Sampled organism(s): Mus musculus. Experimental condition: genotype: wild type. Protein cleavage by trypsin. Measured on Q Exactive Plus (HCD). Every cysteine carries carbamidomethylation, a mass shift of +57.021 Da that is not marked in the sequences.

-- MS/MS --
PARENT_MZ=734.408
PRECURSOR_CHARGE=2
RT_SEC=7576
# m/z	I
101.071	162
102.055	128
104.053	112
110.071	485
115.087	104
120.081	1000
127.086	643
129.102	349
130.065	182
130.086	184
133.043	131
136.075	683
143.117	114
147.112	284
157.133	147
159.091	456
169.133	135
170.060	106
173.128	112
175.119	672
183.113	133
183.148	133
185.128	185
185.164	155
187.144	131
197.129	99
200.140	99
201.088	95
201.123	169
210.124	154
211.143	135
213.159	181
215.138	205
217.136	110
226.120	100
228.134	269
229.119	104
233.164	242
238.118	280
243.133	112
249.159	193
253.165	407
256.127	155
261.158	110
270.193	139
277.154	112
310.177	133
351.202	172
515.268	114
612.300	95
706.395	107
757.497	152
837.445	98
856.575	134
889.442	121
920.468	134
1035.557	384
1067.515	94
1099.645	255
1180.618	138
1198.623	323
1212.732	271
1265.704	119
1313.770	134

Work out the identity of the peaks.
120.081 → F immonium
136.075 → Y immonium
175.119 → y1
253.165 → b2-NH3
1035.557 → y8
1198.623 → y9
270.193 → b2
1180.618 → b9
920.468 → b7
102.055 → E immonium
1067.515 → b8

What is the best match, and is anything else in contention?
IRYPENFFLLR (prob. 99%)

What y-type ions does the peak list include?
y1, y8 and y9.

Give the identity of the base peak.
m/z: 120.081 | Ion: F immonium | Description: the immonium ion of phenylalanine